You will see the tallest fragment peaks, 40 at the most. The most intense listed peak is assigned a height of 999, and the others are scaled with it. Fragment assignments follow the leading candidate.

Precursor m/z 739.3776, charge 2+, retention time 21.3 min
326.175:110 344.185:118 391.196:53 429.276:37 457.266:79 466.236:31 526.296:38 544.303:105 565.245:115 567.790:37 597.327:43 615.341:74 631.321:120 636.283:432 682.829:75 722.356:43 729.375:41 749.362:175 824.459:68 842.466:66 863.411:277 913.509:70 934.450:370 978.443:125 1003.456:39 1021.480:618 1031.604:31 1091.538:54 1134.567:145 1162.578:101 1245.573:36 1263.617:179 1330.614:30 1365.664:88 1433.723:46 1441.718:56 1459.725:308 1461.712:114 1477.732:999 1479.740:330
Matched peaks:
391.196	y3
565.245	y4
636.283	y5
749.362	y6
863.411	y7
934.450	y8
1021.480	y9
1134.567	y10
567.790	y10²⁺
1263.617	y11
682.829	y12²⁺
344.185	b3
457.266	b4
544.303	b5
615.341	b6
729.375	b7
842.466	b8
913.509	b9
326.175	b3-H2O
526.296	b5-H2O
597.327	b6-H2O
824.459	b8-H2O
429.276	a4
Call: LTELSANIAC(+71.04)SER (highly likely)
Mods: propionamide on C10
Molecular formula: C60H104N18O23S
Error: +11.1 ppm
Explained intensity: 57%
Backbone bonds with an ion: 10 of 12
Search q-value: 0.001
Order not fixed by the main ion series: S11-R13

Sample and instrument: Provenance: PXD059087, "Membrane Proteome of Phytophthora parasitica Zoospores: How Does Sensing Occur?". The sample under study is from Phytophthora nicotianae. Conditions of this sample: material: zoospore flagella membrane fraction; time: zoospore stage; medium: V8 liquid medium, then 2% water agar for 7 days, zoospores released in water; extract: membrane-enriched (Mem-PER), SDS-PAGE gel band in-gel tryptic digest. The proteins underwent trypsin digestion. Note that the instrument was timsTOF Pro.